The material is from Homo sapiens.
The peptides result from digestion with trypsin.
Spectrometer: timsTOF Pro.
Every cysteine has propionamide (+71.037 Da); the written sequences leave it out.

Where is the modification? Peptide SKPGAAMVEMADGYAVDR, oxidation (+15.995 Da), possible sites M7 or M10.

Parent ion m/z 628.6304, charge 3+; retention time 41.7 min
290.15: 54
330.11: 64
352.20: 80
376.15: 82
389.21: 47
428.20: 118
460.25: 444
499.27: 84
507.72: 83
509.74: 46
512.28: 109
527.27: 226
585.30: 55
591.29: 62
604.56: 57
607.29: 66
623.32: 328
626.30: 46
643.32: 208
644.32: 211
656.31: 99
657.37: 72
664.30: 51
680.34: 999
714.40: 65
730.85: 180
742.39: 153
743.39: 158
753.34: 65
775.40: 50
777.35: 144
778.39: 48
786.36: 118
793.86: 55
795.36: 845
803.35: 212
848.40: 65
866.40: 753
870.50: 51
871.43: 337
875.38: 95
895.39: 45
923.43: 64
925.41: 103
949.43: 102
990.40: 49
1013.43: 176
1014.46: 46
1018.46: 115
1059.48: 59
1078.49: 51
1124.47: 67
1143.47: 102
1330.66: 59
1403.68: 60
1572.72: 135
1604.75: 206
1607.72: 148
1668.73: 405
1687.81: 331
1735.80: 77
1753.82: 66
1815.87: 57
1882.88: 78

Modification at M10 explains b7+ at 643.32, b9+ at 871.43 and y9+ at 1013.43; modification at M7 does not. M10 bears the modification, and the peptide is SKPGAAMVEM[Oxidation]ADGYAVDR.

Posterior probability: 99%
Peaks accounted for: 290.15 = y2+ | 389.21 = y3+ | 460.25 = y4+ | 623.32 = y5+ | 680.34 = y6+ | 795.36 = y7+ | 866.40 = y8+ | 1013.43 = y9+ | 1668.73 = y16+ | 512.28 = b6+ | 643.32 = b7+ | 742.39 = b8+ | 871.43 = b9+ | 1018.46 = b10+ | 509.74 = b10++ | 777.35 = y7-H2O+ | 1124.47 = y10-H2O+ | 352.20 = b4-H2O+ | 626.30 = b7-NH3+ | 714.40 = a8+ | 607.29 = precursor-CH4SO+++ | 376.15 = int(VEM[Oxidation]) | 428.20 = int(PGAAM) | 527.27 = int(PGAAMV)